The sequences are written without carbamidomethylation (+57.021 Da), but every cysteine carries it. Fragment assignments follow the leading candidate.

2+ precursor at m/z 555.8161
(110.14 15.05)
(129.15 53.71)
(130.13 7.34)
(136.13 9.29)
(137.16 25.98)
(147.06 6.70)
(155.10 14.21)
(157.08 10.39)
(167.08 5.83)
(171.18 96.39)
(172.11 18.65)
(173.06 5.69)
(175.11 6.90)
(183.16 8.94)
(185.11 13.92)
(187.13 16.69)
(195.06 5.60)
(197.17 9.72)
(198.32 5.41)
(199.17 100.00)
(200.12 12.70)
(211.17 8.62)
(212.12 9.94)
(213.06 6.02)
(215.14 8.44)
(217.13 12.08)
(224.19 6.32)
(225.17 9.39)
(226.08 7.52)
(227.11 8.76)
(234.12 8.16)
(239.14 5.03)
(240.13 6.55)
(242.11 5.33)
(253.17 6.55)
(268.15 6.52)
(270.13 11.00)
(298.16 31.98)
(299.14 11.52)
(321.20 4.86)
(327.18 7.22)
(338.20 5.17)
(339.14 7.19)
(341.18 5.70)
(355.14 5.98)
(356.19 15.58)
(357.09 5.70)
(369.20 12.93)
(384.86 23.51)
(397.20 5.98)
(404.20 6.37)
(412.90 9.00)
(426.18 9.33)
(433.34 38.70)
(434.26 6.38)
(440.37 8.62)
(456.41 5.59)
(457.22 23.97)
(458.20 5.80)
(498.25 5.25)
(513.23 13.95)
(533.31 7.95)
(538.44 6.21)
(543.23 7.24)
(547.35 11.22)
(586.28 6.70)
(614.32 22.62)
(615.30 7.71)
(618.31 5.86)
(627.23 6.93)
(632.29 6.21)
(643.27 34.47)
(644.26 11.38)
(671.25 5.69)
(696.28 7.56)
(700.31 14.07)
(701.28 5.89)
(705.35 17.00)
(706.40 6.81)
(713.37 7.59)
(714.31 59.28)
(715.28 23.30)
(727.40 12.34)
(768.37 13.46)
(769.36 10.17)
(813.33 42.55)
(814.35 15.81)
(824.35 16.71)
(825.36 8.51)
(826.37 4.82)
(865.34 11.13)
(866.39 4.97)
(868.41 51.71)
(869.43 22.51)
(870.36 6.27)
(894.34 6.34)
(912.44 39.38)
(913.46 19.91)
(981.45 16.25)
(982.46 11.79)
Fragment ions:
m/z 155.10: y1 +K[Label:13C(6)15N(2)]
m/z 212.12: y2 +G
m/z 299.14: y3 +S
m/z 356.19: y4 +G
m/z 457.22: y5 +T
m/z 586.28: y6 +E
m/z 643.27: y7 +G
m/z 714.31: y8 +A
m/z 813.33: y9 +V
m/z 912.44: y10 +V
m/z 199.17: b2 +VV
m/z 298.16: b3 +V
m/z 397.20: b4 +V
m/z 137.16: y1-H2O
m/z 195.06: y2-NH3
m/z 338.20: y4-H2O
m/z 339.14: y4-NH3
m/z 696.28: y8-H2O
m/z 894.34: y10-H2O
m/z 171.18: a2
m/z 270.13: a3
m/z 369.20: a4
m/z 440.37: a5
m/z 727.40: a8
m/z 458.20: y5 iso1
m/z 644.26: y7 iso1
m/z 715.28: y8 iso1
m/z 814.35: y9 iso1
m/z 913.46: y10 iso1
Proposed peptide: VVVVAGETGSGK[Label:13C(6)15N(2)] [99%]
Chemical formula: C41[13C]6H83N11[15N]2O17
Calculated monoisotopic mass: 1109.6172 Da
Error: +0.4 ppm
Bond coverage: 10 of 11
Measured neutral mass: 1109.618 Da
Order taken from the database: none

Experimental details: The sample was sourced from Homo sapiens. Instrument of acquisition: Orbitrap Fusion. MS2 resolution: low (0.5 m/z tolerance).